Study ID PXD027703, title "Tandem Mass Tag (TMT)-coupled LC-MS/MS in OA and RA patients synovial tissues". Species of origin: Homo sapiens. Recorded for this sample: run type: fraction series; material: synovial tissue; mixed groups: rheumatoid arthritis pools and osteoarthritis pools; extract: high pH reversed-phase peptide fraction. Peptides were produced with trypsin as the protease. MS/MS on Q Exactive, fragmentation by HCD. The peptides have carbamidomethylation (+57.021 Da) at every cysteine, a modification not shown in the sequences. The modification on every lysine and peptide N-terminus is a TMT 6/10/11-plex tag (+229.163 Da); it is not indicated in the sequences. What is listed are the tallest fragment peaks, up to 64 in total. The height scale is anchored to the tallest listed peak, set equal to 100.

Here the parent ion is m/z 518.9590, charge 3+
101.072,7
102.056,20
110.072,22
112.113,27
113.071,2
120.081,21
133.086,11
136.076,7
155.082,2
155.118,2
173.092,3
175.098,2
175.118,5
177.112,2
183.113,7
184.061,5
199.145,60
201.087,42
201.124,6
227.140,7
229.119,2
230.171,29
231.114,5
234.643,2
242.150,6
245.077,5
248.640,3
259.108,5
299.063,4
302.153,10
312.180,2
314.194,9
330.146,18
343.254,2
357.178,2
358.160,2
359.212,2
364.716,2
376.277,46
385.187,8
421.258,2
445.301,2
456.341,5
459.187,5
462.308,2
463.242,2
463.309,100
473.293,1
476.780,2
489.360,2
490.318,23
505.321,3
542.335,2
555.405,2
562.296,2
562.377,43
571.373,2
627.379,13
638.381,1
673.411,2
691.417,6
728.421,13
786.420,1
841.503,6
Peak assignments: 376.277 -> y1 +K; 490.318 -> y2 +N; 627.379 -> y3 +H; 314.194 -> y3(2+); 728.421 -> y4 +T; 364.716 -> y4(2+); 343.254 -> b1 +L; 473.293 -> y2-17; 102.056 -> E immonium; 110.072 -> H immonium; 230.171 -> intact tag
Peptide matches:
* LSHMETHNK (0.90)
Modified residues: only the fixed ones
Formula: C61[13C]8H113N17[15N]2O19S
Precursor mass error: +10.4 ppm
Backbone bonds with an ion: 5 of 8
Protein: Beta-1,4-N-acetylgalactosaminyltransferase 3 (B4GALNT3, Q6L9W6)
Organism: Homo sapiens
Neutral mass: 1553.855 Da